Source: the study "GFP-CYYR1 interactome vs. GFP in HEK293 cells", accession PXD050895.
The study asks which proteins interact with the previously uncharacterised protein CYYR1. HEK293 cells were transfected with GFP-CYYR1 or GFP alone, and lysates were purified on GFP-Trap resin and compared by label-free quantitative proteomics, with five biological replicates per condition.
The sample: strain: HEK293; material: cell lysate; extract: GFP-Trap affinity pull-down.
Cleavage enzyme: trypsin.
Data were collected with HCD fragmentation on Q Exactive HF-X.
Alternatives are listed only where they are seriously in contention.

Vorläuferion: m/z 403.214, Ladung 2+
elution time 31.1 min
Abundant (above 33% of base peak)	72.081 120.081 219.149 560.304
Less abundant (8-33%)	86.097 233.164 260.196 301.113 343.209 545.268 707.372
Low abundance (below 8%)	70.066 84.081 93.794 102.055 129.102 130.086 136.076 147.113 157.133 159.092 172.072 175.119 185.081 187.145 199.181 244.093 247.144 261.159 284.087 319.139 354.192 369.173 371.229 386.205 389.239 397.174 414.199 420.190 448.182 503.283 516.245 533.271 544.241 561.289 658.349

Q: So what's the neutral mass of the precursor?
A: 804.413 Da, i.e. (m/z − 1.00728) × 2.

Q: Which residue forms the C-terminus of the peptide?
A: Arginine, symbol R.

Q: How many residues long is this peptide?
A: 7 residues in total.

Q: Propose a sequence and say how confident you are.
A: FLSDPAR
How sure: 95%
Other possibilities: none

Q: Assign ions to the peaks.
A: {"70.07": "imm P", "86.10": "imm L/I", "120.08": "imm F", "175.12": "y1", "233.16": "a2", "261.16": "b2", "343.21": "y3", "545.27": "y5", "658.35": "y6"}

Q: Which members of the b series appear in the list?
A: b2.

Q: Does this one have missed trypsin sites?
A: Missed sites: 0.

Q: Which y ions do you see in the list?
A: y1, y3, y5 and y6.